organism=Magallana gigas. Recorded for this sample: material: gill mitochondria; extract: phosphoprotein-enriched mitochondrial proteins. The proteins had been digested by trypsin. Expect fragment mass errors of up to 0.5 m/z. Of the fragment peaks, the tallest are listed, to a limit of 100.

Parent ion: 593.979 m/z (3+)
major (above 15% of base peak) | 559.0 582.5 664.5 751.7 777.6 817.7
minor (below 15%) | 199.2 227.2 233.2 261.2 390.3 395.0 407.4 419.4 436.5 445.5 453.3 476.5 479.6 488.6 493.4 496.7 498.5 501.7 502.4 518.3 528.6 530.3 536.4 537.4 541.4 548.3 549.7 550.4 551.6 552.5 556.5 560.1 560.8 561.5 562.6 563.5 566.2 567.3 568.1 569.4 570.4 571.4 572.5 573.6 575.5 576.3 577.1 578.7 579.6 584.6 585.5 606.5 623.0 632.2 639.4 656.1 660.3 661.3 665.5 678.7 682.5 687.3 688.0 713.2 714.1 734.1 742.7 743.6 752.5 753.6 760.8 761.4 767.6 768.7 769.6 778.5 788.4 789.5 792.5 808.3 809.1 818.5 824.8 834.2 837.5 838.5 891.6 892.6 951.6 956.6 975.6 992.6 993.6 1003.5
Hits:
#1 FLEQAAQTNLQEFLK | 99%
Modified residues: none
Elemental formula: C81H126N20O25
Theoretical neutral mass: 1778.9203 Da
Cleavages seen: 9 of 14
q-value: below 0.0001
Residues the ladder does not order: F1-L2, E3-A6, F13-L14
Peaks accounted for:
407.4 → y3+
536.4 → y4+
664.5 → y5+
777.6 → y6+
891.6 → y7+
992.6 → y8+
261.2 → b2+
660.3 → b6+
788.4 → b7+
1003.5 → b9+
559.0 → b10++
817.7 → b14++
760.8 → y13++ or b13++
537.4 → y4+ isotope
661.3 → b6+ isotope
665.5 → y5+ isotope
778.5 → y6+ isotope
789.5 → b7+ isotope
892.6 → y7+ isotope
993.6 → y8+ isotope